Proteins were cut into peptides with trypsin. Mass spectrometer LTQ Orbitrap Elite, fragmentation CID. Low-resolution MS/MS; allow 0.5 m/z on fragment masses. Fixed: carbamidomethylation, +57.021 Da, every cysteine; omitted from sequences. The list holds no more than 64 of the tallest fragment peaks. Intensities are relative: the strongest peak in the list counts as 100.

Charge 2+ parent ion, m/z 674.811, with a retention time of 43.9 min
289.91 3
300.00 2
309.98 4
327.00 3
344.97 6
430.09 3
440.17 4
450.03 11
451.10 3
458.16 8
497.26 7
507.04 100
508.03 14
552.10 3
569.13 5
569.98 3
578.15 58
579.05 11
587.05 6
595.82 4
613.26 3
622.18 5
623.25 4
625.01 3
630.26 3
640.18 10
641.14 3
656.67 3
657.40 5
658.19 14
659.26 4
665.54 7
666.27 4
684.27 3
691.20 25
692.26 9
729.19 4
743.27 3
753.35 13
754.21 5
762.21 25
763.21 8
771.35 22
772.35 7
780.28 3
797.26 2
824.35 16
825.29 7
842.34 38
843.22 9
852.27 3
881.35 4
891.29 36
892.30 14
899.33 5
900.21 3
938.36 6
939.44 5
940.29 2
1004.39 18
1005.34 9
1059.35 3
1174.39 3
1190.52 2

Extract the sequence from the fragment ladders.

The precursor, m/z 674.811 with charge state 2+, has neutral mass 1347.607 Da.

y ladder, read from the C-terminal end, beginning with water plus a proton (19.018):
y2 289.91: +270.89 = a gap that may be D + R (this step gives no order)
y3 450.03: +160.12 = C(+57.02)
y4 507.04: +57.01 = G
y5 578.15: +71.11 = A
y6 691.20: +113.05 = L/I
y7 762.21: +71.01 = A
y8 891.29: +129.08 = E
y9 1004.39: +113.10 = L/I
y ion 1190.52: +186.13 = a gap that may be W, or A + D, or E + G, or S + V (this step gives no order)
From the final y ion to the full peptide (MH+): 158.09 = a gap that may be A + S, or G + T (this step gives no order)

For the b series, read from the N-terminus and start from a proton (1.007):
b ion 344.97: +343.96 = a stretch that the mass alone does not identify
b ion 458.16: +113.19 = L/I
b ion 658.19: +200.03 = a gap that may be A + E, or L/I + S, or T + V (this step gives no order)
b ion 771.35: +113.16 = L/I
b ion 842.34: +70.99 = A
b ion 899.33: +56.99 = G
b ion 1059.35: +160.02 = C(+57.02)
b ion 1174.39: +115.04 = D
MH+ minus water minus the last b ion: 156.21 = R

From these steps alone: [158.09][186.13]LEALAGCDR. Leu and Ile weigh the same, so both are written L.

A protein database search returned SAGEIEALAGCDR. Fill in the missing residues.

The gap of 158.09 is SA, calculated 158.069.
The gap of 186.13 is GE, calculated 186.064.
Peptide mass: 1347.609 Da (calculated).

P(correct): 99%
Identified fragments: 289.91 = y2 | 450.03 = y3 | 507.04 = y4 | 578.15 = y5 | 691.20 = y6 | 762.21 = y7 | 891.29 = y8 | 1004.39 = y9 | 1190.52 = y11 | 595.82 = y11^2+ | 344.97 = b4 | 458.16 = b5 | 658.19 = b7 | 771.35 = b8 | 842.34 = b9 | 899.33 = b10 | 1059.35 = b11 | 1174.39 = b12 | 327.00 = b4-18 | 440.17 = b5-18 | 569.13 = b6-18 | 640.18 = b7-18 | 753.35 = b8-18 | 824.35 = b9-18 | 881.35 = b10-18 | 430.09 = a5 | 743.27 = a8 | 451.10 = y3 13C | 508.03 = y4 13C | 569.98 = b6-18 13C | 579.05 = y5 13C | 641.14 = b7-18 13C | 659.26 = b7 13C | 692.26 = y6 13C | 754.21 = b8-18 13C | 763.21 = y7 13C | 772.35 = b8 13C | 825.29 = b9-18 13C | 843.22 = b9 13C | 892.30 = y8 13C | 900.21 = b10 13C | 1005.34 = y9 13C